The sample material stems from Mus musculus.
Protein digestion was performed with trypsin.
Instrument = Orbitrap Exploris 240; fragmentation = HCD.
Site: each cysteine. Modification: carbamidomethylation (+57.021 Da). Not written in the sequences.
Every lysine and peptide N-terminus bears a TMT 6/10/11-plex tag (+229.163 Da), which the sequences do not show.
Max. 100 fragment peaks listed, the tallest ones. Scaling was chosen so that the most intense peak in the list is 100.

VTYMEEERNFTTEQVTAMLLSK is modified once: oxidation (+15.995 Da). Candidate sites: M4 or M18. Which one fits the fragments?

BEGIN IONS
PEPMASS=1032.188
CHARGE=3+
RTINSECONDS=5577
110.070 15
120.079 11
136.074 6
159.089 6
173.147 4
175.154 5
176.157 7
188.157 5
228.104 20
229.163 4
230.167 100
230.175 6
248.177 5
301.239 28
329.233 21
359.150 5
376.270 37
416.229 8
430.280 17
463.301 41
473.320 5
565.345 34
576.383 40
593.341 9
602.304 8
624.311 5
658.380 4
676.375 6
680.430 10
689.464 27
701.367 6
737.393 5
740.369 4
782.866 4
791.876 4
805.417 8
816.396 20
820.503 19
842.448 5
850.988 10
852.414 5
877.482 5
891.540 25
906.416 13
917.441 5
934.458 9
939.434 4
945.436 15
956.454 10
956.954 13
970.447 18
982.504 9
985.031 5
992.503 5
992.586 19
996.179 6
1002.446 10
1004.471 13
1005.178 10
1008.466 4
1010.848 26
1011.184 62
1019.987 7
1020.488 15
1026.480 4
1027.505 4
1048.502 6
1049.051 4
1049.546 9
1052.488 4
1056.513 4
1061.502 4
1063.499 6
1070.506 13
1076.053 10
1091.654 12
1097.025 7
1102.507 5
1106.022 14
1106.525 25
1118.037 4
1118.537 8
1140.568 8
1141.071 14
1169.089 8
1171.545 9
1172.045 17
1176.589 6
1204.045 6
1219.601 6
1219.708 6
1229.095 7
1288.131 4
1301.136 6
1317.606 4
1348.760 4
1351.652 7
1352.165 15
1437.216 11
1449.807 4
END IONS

There is a fit between y5 at 820.503, y6 at 891.540 and y7 at 992.586 and M4, and none between y5 at 820.503, y6 at 891.540 and y7 at 992.586 and M18. The peptide is VTYM[Oxidation]EEERNFTTEQVTAMLLSK, with the modification on M4.

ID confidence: 0.99
Matched peaks: [(230.167, "whole tag"), (1011.184, "prec-CH4SO 3+ M+1"), (463.301, "y2"), (576.383, "y3"), (376.270, "y1"), (565.345, "a3"), (301.239, "a1"), (689.464, "y4"), (1010.848, "prec-CH4SO 3+"), (891.540, "y6"), (329.233, "b1"), (992.586, "y7"), (820.503, "y5"), (430.280, "b2"), (1091.654, "y8"), (120.079, "imm F"), (1002.446, "b14 2+"), (593.341, "b3"), (934.458, "b6-CH4SO"), (1049.546, "y16 2+ M+1"), (805.417, "b5-CH4SO"), (1169.089, "y18-H2O 2+"), (1063.499, "b7-CH4SO"), (1219.601, "b8-CH4SO"), (676.375, "b4-CH4SO"), (1219.708, "y9"), (136.074, "imm Y"), (359.150, "int(TEQ)"), (1102.507, "b16 2+"), (740.369, "b4"), (1449.807, "y11"), (1049.051, "y16 2+"), (1348.760, "y10")]